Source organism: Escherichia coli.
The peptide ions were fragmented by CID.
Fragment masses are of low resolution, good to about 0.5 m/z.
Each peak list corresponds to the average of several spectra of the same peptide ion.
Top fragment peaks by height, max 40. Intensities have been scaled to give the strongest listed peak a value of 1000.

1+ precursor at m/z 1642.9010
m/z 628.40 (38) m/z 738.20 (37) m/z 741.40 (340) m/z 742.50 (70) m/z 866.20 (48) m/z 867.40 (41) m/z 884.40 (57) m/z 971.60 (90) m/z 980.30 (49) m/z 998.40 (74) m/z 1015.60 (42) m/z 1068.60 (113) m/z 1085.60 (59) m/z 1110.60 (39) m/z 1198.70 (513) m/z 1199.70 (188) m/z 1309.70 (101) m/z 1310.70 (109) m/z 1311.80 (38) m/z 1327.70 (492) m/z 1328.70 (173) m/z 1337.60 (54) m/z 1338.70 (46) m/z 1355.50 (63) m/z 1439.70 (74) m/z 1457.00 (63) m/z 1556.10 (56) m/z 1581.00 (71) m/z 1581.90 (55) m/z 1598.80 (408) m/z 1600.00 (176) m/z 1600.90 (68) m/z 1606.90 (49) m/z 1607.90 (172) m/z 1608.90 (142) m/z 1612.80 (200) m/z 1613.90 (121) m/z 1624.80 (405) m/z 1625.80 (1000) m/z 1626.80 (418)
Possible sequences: {"SVEELNTELLNLLR": "firm, 99%"}
Modifications: none; Molecular formula: C71H123N19O25; Calculated mass: 1641.8938 Da; Intensity explained: 58%; Backbone bonds with an ion: 4 of 13; Protein: Large ribosomal subunit protein uL29 (rpmC, P0A7M6)
Ion assignments: y(6)+ 741.40, y(6)+ iso1 742.50, b(8)-H2O+ 884.40, y(8)+ 971.60, y(9)-NH3+ 1068.60, y(9)+ 1085.60, b(10)-H2O+ 1110.60, y(10)+ 1198.70, y(10)+ iso1 1199.70, y(11)-H2O+ 1309.70, y(11)-NH3+ 1310.70, y(11)-NH3+ iso1 1311.80, y(11)+ or a(12)+ 1327.70, b(12)-H2O+ 1337.60, b(12)-H2O+ iso1 1338.70, precursor-H2O+ 1624.80, precursor-NH3+ 1625.80